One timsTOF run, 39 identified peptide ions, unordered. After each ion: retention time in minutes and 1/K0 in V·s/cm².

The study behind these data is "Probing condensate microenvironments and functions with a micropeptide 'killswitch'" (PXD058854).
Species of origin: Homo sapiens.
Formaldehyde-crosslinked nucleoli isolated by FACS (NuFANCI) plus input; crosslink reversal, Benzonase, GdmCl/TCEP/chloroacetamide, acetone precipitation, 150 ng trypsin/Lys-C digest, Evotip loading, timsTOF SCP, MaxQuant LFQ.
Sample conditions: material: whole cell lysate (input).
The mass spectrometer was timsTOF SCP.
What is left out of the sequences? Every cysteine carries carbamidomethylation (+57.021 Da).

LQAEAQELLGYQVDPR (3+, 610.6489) RT 39.9 min; 1/K0 = 0.896
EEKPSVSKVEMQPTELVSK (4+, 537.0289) RT 28.5 min; 1/K0 = 0.842
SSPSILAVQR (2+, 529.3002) RT 27.1 min; 1/K0 = 0.873
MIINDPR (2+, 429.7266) RT 20.7 min; 1/K0 = 0.785
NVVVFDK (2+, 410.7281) RT 24.0 min; 1/K0 = 0.737
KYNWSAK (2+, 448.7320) RT 13.2 min; 1/K0 = 0.789
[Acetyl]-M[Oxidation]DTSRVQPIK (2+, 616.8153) RT 17.5 min; 1/K0 = 0.923
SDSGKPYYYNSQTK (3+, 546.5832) RT 13.9 min; 1/K0 = 0.781
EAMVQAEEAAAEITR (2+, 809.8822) RT 36.8 min; 1/K0 = 1.038
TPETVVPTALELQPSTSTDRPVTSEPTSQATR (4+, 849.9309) RT 39.3 min; 1/K0 = 1.016
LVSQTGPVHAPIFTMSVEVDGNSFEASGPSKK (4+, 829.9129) RT 44.5 min; 1/K0 = 1.055
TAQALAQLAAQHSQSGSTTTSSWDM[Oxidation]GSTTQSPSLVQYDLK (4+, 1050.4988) RT 41.8 min; 1/K0 = 1.076
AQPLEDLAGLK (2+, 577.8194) RT 37.7 min; 1/K0 = 0.883
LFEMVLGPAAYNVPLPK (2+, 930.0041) RT 57.2 min; 1/K0 = 1.139
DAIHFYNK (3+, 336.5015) RT 21.6 min; 1/K0 = 0.687
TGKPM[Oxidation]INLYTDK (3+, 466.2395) RT 26.6 min; 1/K0 = 0.771
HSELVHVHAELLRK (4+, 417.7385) RT 21.2 min; 1/K0 = 0.735
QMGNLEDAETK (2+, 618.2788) RT 17.5 min; 1/K0 = 0.901
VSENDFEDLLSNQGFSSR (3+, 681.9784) RT 46.2 min; 1/K0 = 0.880
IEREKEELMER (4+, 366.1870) RT 14.1 min; 1/K0 = 0.694
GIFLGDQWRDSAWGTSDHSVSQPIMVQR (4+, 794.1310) RT 44.6 min; 1/K0 = 1.008
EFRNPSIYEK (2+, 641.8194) RT 19.8 min; 1/K0 = 0.925
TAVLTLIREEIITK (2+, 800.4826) RT 48.2 min; 1/K0 = 1.092
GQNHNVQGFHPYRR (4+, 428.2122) RT 13.0 min; 1/K0 = 0.765
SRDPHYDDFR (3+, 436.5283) RT 13.9 min; 1/K0 = 0.776
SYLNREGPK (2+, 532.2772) RT 12.9 min; 1/K0 = 0.850
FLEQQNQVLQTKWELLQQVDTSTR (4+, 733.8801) RT 47.5 min; 1/K0 = 0.941
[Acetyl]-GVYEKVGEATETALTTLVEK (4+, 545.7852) RT 30.8 min; 1/K0 = 0.891
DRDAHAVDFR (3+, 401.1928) RT 14.3 min; 1/K0 = 0.764
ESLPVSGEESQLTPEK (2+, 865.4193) RT 29.3 min; 1/K0 = 1.103
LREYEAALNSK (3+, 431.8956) RT 18.1 min; 1/K0 = 0.714
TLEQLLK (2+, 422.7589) RT 25.7 min; 1/K0 = 0.785
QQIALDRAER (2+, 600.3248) RT 16.1 min; 1/K0 = 0.926
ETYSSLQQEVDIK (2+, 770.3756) RT 31.8 min; 1/K0 = 1.024
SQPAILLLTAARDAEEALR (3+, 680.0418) RT 61.0 min; 1/K0 = 0.998
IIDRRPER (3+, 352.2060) RT 10.9 min; 1/K0 = 0.681
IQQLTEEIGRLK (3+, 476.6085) RT 32.8 min; 1/K0 = 0.771
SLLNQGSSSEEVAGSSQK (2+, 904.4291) RT 21.5 min; 1/K0 = 1.083
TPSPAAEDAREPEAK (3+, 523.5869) RT 13.1 min; 1/K0 = 0.823